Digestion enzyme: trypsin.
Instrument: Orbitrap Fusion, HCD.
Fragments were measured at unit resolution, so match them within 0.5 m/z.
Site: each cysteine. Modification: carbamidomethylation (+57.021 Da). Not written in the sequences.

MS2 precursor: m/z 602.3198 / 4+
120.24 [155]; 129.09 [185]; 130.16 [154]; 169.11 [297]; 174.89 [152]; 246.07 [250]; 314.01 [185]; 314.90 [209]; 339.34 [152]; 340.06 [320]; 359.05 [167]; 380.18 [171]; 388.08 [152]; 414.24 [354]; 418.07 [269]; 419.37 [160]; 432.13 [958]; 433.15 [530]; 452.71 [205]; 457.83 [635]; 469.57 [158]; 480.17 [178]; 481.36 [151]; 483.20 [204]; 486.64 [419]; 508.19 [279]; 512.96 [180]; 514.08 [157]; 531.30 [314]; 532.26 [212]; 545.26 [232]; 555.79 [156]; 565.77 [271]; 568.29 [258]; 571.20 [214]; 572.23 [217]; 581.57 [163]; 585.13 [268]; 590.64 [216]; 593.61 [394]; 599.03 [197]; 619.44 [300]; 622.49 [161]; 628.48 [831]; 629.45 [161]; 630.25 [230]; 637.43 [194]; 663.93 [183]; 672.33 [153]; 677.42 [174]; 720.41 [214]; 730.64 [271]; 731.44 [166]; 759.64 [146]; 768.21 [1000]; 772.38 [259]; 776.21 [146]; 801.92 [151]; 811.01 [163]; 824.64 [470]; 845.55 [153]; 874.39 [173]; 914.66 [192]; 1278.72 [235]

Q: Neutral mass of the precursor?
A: M = (m/z − 1.00728) × 4 = 2405.250 Da.

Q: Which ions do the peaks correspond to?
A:
ion	m/z
y4	432.13
y5 +V	531.30
y6 +P	628.48
y6++	314.90
y7++ +M	380.18
y12++	672.33
y14++ +AE	772.38
b3 +SHD	340.06
b5 +PA	508.19
b13+++	469.57
b14++ +E	768.21
b15++ +L	824.64
b16+++ +M	593.61
y1-H2O	129.09
b12-H2O++	630.25
a5	480.17
y6 iso1	629.45

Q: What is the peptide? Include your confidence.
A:
1. SHDPAIELAETLKELMPVPTSK: firm

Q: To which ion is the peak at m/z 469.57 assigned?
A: Peak at m/z 469.57, assigned b13+++: the first 13 residues (SHDPAIELAETLK), charge 3+.

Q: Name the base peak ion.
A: Peak m/z 768.21 -> b14++: the first 14 residues (SHDPAIELAETLKE), charge 2+.

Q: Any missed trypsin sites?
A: The chain stayed uncut after K13, which makes 1.